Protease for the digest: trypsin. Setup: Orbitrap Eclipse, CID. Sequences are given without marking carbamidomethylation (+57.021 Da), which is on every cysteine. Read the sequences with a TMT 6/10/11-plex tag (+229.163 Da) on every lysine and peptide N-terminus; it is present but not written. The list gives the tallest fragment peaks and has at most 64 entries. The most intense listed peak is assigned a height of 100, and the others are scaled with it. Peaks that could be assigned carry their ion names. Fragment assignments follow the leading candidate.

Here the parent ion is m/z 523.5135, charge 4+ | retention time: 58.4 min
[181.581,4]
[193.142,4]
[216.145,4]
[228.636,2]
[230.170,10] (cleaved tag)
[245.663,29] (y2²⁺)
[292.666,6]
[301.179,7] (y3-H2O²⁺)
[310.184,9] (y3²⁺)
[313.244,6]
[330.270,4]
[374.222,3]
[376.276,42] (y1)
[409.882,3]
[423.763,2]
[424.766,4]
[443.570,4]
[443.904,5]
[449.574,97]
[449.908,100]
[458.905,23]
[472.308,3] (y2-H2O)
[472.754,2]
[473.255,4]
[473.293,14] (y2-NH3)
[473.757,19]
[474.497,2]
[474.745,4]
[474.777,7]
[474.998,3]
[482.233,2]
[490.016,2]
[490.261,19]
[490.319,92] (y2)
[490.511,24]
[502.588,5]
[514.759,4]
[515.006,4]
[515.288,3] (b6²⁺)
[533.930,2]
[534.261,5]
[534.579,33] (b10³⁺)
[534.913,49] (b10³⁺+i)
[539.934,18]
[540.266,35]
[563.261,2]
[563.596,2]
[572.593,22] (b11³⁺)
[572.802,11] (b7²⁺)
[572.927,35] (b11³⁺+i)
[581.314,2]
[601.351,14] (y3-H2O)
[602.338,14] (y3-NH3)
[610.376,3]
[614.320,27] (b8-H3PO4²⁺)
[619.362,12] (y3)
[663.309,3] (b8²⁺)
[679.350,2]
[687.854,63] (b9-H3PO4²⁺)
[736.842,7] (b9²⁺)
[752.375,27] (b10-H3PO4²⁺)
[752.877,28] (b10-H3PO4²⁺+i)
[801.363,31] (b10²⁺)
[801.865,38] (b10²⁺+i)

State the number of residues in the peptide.
Residues: 12.

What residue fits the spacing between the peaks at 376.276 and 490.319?
Taking the difference yields 114.043, in agreement with asparagine (N), residue mass 114.043.

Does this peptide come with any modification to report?
Yes, the peptide has phosphorylation on T8.

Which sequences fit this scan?
ERIHTYDT[+79.9663]FENK - 0.95

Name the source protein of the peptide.
SET domain protein, putative (PF3D7_0403900, Q8I1Z0), residues 517 to 528.